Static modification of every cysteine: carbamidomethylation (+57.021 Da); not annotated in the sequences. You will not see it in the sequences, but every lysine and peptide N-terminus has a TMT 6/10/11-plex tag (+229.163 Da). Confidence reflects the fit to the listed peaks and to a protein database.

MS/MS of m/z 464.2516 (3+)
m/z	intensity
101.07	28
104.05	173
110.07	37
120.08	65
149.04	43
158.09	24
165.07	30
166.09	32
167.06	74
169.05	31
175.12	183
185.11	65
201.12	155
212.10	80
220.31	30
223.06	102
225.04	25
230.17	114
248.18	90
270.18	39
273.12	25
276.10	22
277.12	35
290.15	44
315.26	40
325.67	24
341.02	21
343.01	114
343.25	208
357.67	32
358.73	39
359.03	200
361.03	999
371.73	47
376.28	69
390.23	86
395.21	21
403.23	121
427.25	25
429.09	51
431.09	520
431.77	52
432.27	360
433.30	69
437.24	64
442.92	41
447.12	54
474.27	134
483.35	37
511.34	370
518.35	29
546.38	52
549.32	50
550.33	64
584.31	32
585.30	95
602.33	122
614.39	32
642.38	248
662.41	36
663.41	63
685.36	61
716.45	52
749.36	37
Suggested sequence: IPAMM[Oxidation]QALDR (99%)
Monoisotopic mass: 1389.7311 Da
Mass error: +1.3 ppm
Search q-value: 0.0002
Species: Oceanidesulfovibrio marinus
Observed mass: 1389.733 Da
Order taken from the database: P2-A3
Assigned peaks:
m/z 175.12: y1
m/z 290.15: y2
m/z 403.23: y3
m/z 474.27: y4
m/z 602.33: y5
m/z 749.36: y6
m/z 343.25: b1
m/z 511.34: b3
m/z 642.38: b4
m/z 158.09: y1-NH3
m/z 273.12: y2-NH3
m/z 584.31: y5-H2O
m/z 585.30: y5-NH3
m/z 685.36: y6-CH4SO
m/z 315.26: a1
m/z 483.35: a3
m/z 614.39: a4
m/z 442.92: precursor-CH4SO^3
m/z 101.07: Imm-Q
m/z 104.05: Imm-M
m/z 230.17: whole tag

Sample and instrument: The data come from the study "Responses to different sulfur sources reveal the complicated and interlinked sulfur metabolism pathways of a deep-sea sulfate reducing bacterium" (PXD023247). This sample is of Oceanidesulfovibrio marinus origin. Conditions of this sample: run type: fraction series; strain: CS1; material: cells. Proteins were cut into peptides with trypsin. Instrument: Q Exactive Plus (fragmentation by HCD).